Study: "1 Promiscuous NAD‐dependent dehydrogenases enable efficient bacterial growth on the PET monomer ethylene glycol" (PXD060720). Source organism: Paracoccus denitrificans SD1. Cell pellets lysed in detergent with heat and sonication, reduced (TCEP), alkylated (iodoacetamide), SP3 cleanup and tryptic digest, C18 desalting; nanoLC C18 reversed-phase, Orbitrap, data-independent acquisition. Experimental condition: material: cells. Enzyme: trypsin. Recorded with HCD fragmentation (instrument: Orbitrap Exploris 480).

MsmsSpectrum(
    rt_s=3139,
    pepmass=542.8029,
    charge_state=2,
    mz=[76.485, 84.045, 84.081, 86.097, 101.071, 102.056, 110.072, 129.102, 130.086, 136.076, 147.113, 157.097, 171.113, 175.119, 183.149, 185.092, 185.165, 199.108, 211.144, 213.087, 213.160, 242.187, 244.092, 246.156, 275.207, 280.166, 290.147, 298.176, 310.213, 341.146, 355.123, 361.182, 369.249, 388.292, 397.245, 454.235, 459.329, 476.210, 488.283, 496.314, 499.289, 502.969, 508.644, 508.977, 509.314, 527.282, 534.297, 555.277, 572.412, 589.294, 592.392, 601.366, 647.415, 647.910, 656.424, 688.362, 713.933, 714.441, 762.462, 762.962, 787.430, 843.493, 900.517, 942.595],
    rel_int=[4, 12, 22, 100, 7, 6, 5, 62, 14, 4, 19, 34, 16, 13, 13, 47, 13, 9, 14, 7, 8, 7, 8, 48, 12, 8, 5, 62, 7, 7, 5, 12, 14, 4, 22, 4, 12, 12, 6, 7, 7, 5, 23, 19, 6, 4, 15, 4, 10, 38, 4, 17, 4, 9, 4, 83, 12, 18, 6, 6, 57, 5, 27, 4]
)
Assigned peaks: y1 +R 175.12, y2 +A 246.16, y3 +D 361.18, y4 +D 476.21, y5 +L 589.29, y6 +V 688.36, y7 +V 787.43, y8 +L 900.52, y9(2+) +P 499.29, b2 +SP 185.09, b3 +L 298.18, b4 +V 397.25, b5 +V 496.31, b3-H2O 280.17, a2 157.10, a4 369.25, internal PL-CO 183.15, internal LV-CO 185.17, internal PL 211.14, internal LV 213.16, internal PLV 310.21, L/I immonium 86.10
Matches:
1) SPLVVLDDAR - 99%
Calculated mass: 1083.5924 Da
Mass error: -1.1 ppm
Bonds covered: 9 of 9
From protein: Aldehyde dehydrogenase (Pden_0180, A1AYF2)
Position in protein: 255-264
Residues the ladder does not order: none
Probable co-eluting peptide: TPDQLKEQLLALKK [z=3] - y1 147.11, b2 199.11, y2 275.21, y3 388.29, y4 459.33, b5 555.28, y5 572.41, y8 942.60